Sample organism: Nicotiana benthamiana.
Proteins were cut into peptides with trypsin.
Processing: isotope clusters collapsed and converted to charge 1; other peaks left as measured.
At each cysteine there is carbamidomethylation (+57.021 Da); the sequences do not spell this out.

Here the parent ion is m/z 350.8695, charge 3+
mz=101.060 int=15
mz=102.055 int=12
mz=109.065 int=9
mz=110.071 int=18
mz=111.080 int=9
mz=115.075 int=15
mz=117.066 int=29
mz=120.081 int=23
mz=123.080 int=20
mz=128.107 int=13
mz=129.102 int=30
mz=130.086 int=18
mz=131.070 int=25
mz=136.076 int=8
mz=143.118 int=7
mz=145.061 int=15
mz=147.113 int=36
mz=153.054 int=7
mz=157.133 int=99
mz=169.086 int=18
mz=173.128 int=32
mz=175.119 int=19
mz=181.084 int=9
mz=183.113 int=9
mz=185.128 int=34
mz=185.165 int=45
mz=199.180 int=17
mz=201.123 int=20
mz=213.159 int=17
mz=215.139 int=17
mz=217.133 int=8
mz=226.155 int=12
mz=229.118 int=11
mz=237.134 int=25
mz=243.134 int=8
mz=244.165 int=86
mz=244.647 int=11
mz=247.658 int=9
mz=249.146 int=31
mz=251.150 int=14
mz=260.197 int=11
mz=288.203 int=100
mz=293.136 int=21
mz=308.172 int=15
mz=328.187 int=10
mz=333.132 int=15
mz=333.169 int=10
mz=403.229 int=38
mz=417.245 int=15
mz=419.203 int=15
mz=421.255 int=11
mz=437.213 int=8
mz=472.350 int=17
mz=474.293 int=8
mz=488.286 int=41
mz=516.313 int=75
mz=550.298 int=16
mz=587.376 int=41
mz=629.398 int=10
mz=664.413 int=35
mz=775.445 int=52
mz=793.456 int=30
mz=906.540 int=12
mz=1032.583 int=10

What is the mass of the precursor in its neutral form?
Taking the proton mass 1.00728 off the m/z and then multiplying by 3 gives 1049.587 Da.

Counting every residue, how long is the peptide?
The peptide has 10 residues.

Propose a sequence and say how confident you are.
GSLEGIHIPK - confident

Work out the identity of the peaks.
y1 = 147.113 | y2 = 244.165 | y4++ = 247.658 | y6 = 664.413 | y7 = 793.456 | y8 = 906.540 | b2 = 145.061 | y1-H2O = 129.102 | y1-NH3 = 130.086 | y2-H2O = 226.155 | y7-H2O = 775.445 | y9-H2O++ = 488.286 | a2 = 117.066 | int(GIH) = 308.172 | int(GIHI) = 421.255 | int(EGIH) = 437.213 | imm. E = 102.055 | imm. H = 110.071

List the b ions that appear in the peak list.
b2.

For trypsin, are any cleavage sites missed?
None.

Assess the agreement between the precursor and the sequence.
Calculated m/z: 350.8696; error: -0.3 ppm.